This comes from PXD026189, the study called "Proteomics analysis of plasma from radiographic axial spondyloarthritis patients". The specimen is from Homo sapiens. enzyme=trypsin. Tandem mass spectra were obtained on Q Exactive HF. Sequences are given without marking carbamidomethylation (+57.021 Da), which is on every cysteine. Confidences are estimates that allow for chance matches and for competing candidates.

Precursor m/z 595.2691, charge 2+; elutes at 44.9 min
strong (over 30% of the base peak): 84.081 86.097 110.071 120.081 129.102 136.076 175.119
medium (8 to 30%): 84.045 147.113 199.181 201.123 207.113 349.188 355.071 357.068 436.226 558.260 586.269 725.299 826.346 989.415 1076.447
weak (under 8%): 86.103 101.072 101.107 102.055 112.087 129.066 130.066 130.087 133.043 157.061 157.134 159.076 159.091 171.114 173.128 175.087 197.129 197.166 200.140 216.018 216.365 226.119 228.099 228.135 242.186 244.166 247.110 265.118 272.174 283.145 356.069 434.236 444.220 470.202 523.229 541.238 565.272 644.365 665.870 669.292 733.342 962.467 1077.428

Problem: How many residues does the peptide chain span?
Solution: Residues: 10.

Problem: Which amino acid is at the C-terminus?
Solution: Arginine, i.e. R.

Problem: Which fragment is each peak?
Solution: y1 at 175.12, y4 at 436.23, y5 at 565.27, y5(2+) at 283.15, y6 at 725.30, y7 at 826.35, y8 at 989.42, y9 at 1076.45, b2 at 201.12, a2 at 173.13, precursor-H2O(2+) at 586.27, YT-H2O internal at 247.11, YT internal at 265.12, imm. E-H2O at 84.05, imm. L/I at 86.10, imm. E at 102.06, imm. R-NH3 at 112.09, imm. F at 120.08, imm. C(cam) at 133.04, imm. Y at 136.08

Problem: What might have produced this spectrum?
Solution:
1. LSYTCEGGFR, 0.99

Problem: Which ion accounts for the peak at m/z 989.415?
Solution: That's y8 at m/z 989.415, in other words the last 8 residues (YTCEGGFR), charge 1+.